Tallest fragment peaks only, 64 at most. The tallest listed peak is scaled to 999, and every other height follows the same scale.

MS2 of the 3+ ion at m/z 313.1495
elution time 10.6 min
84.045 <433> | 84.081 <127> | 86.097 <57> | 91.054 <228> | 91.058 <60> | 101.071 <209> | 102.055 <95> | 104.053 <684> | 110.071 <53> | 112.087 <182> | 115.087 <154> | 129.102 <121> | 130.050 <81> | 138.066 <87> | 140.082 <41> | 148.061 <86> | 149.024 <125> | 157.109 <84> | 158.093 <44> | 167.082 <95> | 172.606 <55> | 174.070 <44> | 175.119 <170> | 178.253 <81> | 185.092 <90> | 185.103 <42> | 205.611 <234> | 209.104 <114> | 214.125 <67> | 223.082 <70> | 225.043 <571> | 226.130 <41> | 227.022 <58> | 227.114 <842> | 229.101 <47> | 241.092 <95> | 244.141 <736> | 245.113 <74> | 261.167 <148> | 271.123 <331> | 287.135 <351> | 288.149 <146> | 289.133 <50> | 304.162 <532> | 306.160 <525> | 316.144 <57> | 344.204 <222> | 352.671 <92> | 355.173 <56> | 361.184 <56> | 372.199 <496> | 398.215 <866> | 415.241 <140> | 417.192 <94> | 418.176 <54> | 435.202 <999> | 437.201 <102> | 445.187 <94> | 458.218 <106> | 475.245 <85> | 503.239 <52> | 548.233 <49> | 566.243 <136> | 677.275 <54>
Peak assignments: 84.05 -> imm E-H2O, 101.07 -> imm Q, 102.06 -> imm E, 104.05 -> imm M, 112.09 -> imm R-NH3, 130.05 -> y1-H2O, 148.06 -> y1, 226.13 -> b2-H2O, 227.11 -> b2-NH3, 244.14 -> b2, 287.14 -> y2-NH3, 288.15 -> int MR, 304.16 -> y2, 344.20 -> a3, 355.17 -> b3-NH3, 372.20 -> b3, 417.19 -> y3-H2O, 418.18 -> y3-NH3, 435.20 -> y3, 475.25 -> a4, 503.24 -> b4, 548.23 -> y4-H2O, 566.24 -> y4, 677.28 -> y5-NH3
Putative IDs:
1) SRQMMRE 0.99
Modifications: none; Calculated monoisotopic mass: 936.4270 Da; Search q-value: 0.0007; Species: Homo sapiens; Neutral mass: 936.427 Da; Order taken from the database: S1-R2

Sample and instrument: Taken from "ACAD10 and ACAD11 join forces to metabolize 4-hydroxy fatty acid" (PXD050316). Sample organism: Homo sapiens. Sample details: material: cell lysate affinity pull-down; extract: anti-HA pull-down. Peptides were produced with Glu-C as the protease. Instrument: Orbitrap Fusion Lumos (fragmentation by HCD).